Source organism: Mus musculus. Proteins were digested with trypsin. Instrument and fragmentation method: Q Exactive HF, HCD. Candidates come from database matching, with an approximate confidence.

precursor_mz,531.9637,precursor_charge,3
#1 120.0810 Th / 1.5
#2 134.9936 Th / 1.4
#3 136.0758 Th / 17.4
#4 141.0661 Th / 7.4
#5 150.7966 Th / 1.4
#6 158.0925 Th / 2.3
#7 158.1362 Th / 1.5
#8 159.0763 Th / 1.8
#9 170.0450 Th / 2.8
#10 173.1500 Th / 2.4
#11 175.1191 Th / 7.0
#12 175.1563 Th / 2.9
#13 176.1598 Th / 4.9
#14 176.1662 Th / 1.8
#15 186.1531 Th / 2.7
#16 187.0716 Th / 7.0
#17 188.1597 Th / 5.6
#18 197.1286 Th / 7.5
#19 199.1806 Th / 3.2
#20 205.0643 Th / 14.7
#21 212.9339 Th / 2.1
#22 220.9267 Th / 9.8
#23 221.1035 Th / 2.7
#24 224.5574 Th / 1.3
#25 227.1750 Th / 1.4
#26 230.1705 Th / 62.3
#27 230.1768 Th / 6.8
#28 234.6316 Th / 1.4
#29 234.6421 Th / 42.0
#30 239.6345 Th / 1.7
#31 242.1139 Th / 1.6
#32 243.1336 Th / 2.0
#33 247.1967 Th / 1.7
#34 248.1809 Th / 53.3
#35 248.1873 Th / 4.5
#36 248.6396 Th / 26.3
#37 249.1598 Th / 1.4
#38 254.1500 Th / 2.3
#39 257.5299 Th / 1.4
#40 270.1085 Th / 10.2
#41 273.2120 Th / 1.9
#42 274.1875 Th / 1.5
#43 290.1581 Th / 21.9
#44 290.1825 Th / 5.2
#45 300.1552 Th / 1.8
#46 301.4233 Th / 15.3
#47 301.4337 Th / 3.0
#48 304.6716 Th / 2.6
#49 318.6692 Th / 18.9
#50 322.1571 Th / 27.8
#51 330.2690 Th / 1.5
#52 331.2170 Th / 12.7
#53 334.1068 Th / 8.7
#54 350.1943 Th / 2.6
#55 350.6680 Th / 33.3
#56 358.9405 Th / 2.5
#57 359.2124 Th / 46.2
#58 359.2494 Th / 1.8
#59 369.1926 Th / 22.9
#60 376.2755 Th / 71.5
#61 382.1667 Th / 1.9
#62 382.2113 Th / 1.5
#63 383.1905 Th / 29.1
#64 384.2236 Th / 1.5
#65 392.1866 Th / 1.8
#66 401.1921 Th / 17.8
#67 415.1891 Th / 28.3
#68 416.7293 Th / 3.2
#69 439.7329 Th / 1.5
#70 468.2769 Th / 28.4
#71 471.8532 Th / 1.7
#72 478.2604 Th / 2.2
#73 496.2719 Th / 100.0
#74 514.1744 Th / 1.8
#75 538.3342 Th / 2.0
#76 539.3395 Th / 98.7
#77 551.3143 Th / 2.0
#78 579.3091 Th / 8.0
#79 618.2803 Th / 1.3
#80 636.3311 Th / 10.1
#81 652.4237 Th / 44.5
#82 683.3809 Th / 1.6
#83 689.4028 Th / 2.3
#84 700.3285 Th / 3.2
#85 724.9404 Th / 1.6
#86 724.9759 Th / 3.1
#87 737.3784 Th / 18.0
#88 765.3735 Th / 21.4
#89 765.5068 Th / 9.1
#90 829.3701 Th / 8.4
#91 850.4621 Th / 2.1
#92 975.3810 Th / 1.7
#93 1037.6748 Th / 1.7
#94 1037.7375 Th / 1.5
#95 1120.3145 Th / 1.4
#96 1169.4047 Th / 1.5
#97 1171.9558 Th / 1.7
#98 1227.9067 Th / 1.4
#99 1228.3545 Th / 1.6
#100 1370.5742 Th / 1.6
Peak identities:
136.0758: imm(Y)
159.0763: internal-GE-28
187.0716: internal-GE
199.1806: internal-IL-28
205.0643: internal-M(ox)G
227.1750: internal-IL
230.1705: cleaved tag
239.6345: b2-18(2+)
243.1336: internal-EI
248.6396: b2(2+)
300.1552: internal-GEI
322.1571: b3(2+)
331.2170: a1
334.1068: internal-M(ox)GE
350.6680: b4(2+)
359.2124: b1
359.2494: y1-17
376.2755: y1
415.1891: b5(2+)
468.2769: a2
478.2604: b2-18
496.2719: b2
539.3395: y2
579.3091: b3-64
636.3311: b4-64
652.4237: y3
700.3285: b4
765.3735: b5-64
765.5068: y4
829.3701: b5
ID: (tmt)-EHM(ox)GEILYK(tmt)
Probability correct: 99%
Alternatives: n/a
Modified residues: a TMT 6/10/11-plex tag on the N-terminus, oxidation on M3 and a TMT 6/10/11-plex tag on K9
Calculated mass: 1592.8638 Da
Bonds covered: 8 of 8
Source protein: V-type proton ATPase catalytic subunit A (Atp6v1a, P50516)
Residues: 572-580
Species: Mus musculus
Measured neutral mass: 1592.869 Da
Residues the ladder does not order: none